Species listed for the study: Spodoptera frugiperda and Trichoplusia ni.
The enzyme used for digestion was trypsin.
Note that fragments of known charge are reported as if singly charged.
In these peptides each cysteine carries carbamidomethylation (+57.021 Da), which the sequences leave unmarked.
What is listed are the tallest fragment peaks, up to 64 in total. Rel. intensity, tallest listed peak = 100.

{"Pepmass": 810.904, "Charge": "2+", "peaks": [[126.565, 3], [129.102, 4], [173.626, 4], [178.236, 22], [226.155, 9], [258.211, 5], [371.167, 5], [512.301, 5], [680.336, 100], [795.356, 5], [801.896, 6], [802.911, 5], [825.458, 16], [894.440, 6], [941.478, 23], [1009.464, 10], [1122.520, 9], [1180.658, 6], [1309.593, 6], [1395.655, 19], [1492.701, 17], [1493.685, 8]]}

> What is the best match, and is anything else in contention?
KPSWLDVDPSTYGR (prob. 0.99)

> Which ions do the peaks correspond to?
{"226.155": "b2+", "680.336": "y6+", "795.356": "y7+", "801.896": "prec-H2O++", "894.440": "y8+", "941.478": "b8+", "1009.464": "y9+", "1122.520": "y10+", "1395.655": "y12+", "1492.701": "y13+"}

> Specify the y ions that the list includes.
y6, y7, y8, y9, y10, y12 and y13.